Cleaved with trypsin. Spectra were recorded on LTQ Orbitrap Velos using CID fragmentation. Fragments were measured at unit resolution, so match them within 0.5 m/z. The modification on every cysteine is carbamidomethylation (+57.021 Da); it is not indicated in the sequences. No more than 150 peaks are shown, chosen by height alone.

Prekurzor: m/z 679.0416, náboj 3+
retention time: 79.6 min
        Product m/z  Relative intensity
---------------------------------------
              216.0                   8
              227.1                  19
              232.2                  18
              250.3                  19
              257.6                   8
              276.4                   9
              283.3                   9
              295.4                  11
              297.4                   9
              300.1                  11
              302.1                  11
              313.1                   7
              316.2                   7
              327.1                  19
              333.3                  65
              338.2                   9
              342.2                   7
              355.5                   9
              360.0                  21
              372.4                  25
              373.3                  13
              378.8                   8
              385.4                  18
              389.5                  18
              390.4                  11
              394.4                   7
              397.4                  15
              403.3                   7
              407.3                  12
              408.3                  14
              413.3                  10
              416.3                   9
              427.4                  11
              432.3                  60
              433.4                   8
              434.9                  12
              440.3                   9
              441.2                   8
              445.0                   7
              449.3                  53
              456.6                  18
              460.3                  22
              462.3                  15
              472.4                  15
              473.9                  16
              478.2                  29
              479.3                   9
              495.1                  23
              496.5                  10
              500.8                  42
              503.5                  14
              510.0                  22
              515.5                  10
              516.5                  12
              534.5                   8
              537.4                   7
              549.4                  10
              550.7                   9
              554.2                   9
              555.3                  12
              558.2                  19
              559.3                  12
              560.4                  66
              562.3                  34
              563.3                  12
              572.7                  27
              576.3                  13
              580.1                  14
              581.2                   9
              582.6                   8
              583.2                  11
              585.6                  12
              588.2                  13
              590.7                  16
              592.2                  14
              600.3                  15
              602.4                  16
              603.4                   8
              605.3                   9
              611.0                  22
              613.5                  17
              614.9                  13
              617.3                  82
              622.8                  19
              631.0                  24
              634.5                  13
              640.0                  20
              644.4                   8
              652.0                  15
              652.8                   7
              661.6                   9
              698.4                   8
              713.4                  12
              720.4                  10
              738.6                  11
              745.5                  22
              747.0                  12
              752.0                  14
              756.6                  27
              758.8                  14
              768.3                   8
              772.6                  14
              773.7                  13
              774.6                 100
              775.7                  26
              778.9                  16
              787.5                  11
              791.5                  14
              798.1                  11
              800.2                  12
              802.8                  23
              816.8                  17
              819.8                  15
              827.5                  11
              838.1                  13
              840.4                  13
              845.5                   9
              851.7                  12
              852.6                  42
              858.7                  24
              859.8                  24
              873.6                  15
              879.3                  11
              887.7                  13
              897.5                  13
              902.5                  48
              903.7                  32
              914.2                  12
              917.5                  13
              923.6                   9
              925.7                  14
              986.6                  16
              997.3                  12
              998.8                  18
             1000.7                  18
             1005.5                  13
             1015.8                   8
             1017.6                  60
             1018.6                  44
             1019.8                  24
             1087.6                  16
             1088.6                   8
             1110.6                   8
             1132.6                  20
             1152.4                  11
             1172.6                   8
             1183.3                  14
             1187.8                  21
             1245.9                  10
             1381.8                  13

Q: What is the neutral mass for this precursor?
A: M = (m/z − 1.00728) × 3 = 2034.103 Da.

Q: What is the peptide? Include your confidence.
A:
  SKWIFQINPFLTQVTGR, 0.99

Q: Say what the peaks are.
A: y2 232.2 | y3-NH3 316.2 | y3 333.3 | y4 432.3 | y4 M+1 433.4 | y5 560.4 | b5-H2O or y6-NH3 644.4 | b12²⁺ 738.6 | y7 774.6 | y7 M+1 775.7 | b13²⁺ 802.8 | b15²⁺ 902.5 | b8 1017.6 | y10 1132.6

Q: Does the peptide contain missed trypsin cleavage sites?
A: 1 missed: after K2.